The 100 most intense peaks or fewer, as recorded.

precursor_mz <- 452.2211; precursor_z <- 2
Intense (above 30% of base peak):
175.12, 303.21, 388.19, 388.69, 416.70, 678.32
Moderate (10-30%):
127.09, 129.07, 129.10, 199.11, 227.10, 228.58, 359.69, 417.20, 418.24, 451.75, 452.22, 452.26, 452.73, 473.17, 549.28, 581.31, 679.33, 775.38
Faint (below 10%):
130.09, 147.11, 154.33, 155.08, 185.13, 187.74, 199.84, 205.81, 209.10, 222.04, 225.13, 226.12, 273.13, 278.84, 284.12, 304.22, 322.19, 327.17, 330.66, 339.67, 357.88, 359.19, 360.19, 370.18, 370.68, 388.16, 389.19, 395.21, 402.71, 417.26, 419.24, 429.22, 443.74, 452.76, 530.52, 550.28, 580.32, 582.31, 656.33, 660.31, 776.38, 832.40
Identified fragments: 175.12 -> y1 +R; 303.21 -> y2 +K; 418.24 -> y3 +D; 549.28 -> y4 +M; 678.32 -> y5 +E; 339.67 -> y5++; 775.38 -> y6 +P; 388.19 -> y6++; 832.40 -> y7 +G; 416.70 -> y7++; 129.07 -> b2 +AG; 226.12 -> b3 +P; 660.31 -> y5-H2O; 330.66 -> y5-H2O++; 452.22 -> precursor++; 127.09 -> internal GP-CO; 155.08 -> internal GP; 199.11 -> internal PE-CO; 227.10 -> internal PE; 284.12 -> internal GPE; 473.17 -> internal PEMD; 304.22 -> y2 isotope; 388.69 -> y6++ isotope; 389.19 -> y6++ 2nd isotope; 417.20 -> y7++ isotope; 419.24 -> y3 isotope; 452.73 -> precursor++ isotope; 550.28 -> y4 isotope; 679.33 -> y5 isotope; 776.38 -> y6 isotope
Putative IDs:
#1 AGPEMDKR - firm
Error: -0.4 ppm
Share of listed intensity explained: 71%
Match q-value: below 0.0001
Protein match: CCR4-NOT transcription complex subunit 1 (CNOT1, A5YKK6)
Measured neutral mass: 902.428 Da
Residues the ladder does not order: none

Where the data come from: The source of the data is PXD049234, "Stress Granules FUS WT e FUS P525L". The biological source of the sample is Homo sapiens. Sample conditions: material: stress granule immunoprecipitate; genotype: FUS wild type; treatment: anti-GFP pull-down (GFP-G3BP1); stress: sodium arsenite 0.5 mM. Proteolysis was carried out with trypsin. How were the spectra acquired? On Orbitrap Exploris 480, using HCD.